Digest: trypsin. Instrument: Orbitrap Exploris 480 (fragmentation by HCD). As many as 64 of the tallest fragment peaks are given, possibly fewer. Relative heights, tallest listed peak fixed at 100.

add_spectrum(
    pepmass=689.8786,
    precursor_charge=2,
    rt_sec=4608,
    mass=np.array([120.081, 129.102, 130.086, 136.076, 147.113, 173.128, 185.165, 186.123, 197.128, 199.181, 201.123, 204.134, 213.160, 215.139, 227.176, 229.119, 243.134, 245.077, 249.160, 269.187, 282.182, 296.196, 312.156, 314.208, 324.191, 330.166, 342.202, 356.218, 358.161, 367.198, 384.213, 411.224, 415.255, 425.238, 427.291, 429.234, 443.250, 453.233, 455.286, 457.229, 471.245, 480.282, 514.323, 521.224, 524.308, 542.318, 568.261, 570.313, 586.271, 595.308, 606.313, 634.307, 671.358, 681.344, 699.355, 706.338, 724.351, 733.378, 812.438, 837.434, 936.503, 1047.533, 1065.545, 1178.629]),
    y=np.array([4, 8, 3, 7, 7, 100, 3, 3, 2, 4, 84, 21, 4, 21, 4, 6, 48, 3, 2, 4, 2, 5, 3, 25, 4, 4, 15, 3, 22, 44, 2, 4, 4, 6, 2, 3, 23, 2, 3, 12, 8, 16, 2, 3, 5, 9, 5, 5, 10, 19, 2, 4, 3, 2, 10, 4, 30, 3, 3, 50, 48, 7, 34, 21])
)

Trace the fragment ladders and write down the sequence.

The precursor appears at m/z 689.8786 with charge 2+; its neutral mass is 1377.743 Da.

y ions in order from the C-terminus, measured from water plus a proton (19.018):
y1 147.113: +128.095 = K
y2 204.134: +57.021 = G
y3 367.198: +163.064 = Y
y4 480.282: +113.084 = L/I
y5 595.308: +115.026 = D
y6 724.351: +129.043 = E
y7 837.434: +113.083 = L/I
y8 936.503: +99.069 = V
y9 1065.545: +129.042 = E
y10 1178.629: +113.084 = L/I
Delta (MH+ - last y): 200.12 = possibly L/I + S, or T + V (order not shown)

b series, read from the N-terminus, beginning at a proton (1.007):
b2 201.123: +200.116 = possibly L/I + S, or T + V (order not shown)
b3 314.208: +113.085 = L/I
b4 443.250: +129.042 = E
b5 542.318: +99.068 = V

These singly charged ions give only part of the sequence: <gap 200.116>LEVLEDLYGK. Read L as L or I.

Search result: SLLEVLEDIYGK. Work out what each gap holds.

200.116 Da is SL, whose residues add up to 200.116.
The peptide's calculated mass is 1377.739 Da.

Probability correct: 0.99
Assignments:
147.113,y1+
204.134,y2+
367.198,y3+
480.282,y4+
595.308,y5+
724.351,y6+
837.434,y7+
936.503,y8+
1065.545,y9+
1178.629,y10+
201.123,b2+
314.208,b3+
443.250,b4+
542.318,b5+
129.102,y1-H2O+
130.086,y1-NH3+
186.123,y2-H2O+
706.338,y6-H2O+
1047.533,y9-H2O+
296.196,b3-H2O+
425.238,b4-H2O+
524.308,b5-H2O+
173.128,a2+
415.255,a4+
514.323,a5+
185.165,VL-CO internal
199.181,LL-CO internal
213.160,VL internal
215.139,LE-CO internal
227.176,LL internal
229.119,EV internal
243.134,LE internal
245.077,ED internal
324.191,LEV-H2O internal
342.202,LEV internal
356.218,LLE internal
358.161,LED internal
455.286,LLEV internal
457.229,VLED internal
471.245,EVLE internal
521.224,EDIY internal
136.076,imm(Y)